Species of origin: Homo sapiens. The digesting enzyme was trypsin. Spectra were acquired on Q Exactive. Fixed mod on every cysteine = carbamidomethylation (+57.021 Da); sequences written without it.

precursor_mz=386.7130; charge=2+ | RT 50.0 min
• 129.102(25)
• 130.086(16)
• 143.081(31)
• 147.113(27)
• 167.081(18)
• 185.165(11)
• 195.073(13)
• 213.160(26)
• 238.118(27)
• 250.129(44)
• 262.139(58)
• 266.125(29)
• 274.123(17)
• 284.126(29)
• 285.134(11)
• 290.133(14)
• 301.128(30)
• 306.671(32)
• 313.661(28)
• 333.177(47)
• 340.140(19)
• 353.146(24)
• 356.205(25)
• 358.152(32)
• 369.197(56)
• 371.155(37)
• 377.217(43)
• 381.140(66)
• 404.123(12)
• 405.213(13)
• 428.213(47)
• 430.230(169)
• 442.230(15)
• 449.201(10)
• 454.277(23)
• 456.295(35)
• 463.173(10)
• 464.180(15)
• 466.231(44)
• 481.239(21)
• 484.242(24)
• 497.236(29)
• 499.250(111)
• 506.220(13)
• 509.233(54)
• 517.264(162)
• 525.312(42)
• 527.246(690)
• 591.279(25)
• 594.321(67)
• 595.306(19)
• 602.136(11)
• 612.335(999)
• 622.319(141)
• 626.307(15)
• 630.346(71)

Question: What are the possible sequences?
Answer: [Carbamyl]-VLSPADK
P(correct): 0.90

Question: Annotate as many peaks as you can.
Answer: 129.102 y1-H2O+, 130.086 y1-NH3+, 143.081 b1+, 147.113 y1+, 250.129 y5-H2O++, 262.139 y2+, 284.126 PAD internal, 306.671 y6-H2O++, 333.177 y3+, 371.155 SPAD internal, 430.230 y4+, 499.250 y5-H2O+, 517.264 y5+, 612.335 y6-H2O+, 630.346 y6+